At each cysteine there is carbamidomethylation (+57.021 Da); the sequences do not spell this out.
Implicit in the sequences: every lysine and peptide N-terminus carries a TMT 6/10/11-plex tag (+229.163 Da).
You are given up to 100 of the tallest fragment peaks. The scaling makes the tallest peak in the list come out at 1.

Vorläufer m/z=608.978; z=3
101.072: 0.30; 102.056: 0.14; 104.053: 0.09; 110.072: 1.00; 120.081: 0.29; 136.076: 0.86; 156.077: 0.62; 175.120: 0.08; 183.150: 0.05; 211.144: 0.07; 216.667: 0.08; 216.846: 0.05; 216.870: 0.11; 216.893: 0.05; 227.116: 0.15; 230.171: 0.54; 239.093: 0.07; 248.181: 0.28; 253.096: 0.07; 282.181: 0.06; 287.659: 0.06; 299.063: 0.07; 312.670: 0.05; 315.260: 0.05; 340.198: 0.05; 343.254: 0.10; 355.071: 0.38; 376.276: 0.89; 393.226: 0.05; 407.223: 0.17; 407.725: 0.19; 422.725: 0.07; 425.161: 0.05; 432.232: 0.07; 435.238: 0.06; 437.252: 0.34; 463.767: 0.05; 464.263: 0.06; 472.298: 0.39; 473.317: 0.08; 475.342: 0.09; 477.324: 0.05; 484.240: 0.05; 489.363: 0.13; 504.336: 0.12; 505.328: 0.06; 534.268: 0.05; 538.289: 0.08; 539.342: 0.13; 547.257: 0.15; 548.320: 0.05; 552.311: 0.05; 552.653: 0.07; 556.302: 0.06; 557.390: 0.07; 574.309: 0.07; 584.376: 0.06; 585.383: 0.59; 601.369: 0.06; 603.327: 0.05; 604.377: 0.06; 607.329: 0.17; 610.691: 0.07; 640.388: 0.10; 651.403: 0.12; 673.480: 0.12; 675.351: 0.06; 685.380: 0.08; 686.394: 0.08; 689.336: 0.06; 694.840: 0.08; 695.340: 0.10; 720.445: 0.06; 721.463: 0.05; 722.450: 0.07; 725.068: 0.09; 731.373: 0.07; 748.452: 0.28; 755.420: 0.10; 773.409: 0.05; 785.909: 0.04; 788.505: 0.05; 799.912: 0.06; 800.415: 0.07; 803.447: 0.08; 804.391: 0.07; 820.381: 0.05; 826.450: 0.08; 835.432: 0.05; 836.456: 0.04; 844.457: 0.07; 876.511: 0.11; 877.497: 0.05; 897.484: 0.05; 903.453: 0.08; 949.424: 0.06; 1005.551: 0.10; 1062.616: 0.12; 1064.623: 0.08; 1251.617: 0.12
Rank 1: LELYQEMDHPLAH, probability 0.99
Mods: only the fixed ones | Calculated mass: 1823.9079 Da | Bonds covered: 12 of 12 | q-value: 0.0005
Marked peaks: 101.072 [immonium Q], 102.056 [immonium E], 104.053 [immonium M], 110.072 [immonium H], 136.076 [immonium Y], 156.077 [y1], 183.150 [int. PL-CO], 211.144 [int. PL], 227.116 [y2], 230.171 [tag ion], 253.096 [int. DH], 282.181 [int. PLA], 287.659 [y5++], 315.260 [a1], 340.198 [y3], 343.254 [b1], 437.252 [y4], 472.298 [b2], 557.390 [a3], 574.309 [y5], 585.383 [b3], 689.336 [y6], 694.840 [b9++], 695.340 [b9++ 13C], 748.452 [b4], 799.912 [b11++], 800.415 [b11++ 13C], 820.381 [y7], 835.432 [b12++], 876.511 [b5], 949.424 [y8], 1005.551 [b6], 1251.617 [b8]

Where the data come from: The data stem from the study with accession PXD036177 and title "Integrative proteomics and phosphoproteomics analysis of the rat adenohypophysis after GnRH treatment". The origin of the sample is Rattus norvegicus. The sample: material: adenohypophysis; multiplexed conditions: negative control and GnRH (gonadorelin) treated. Enzyme used for proteolysis: trypsin. The instrument in this experiment was Q Exactive HF; ions were fragmented by HCD.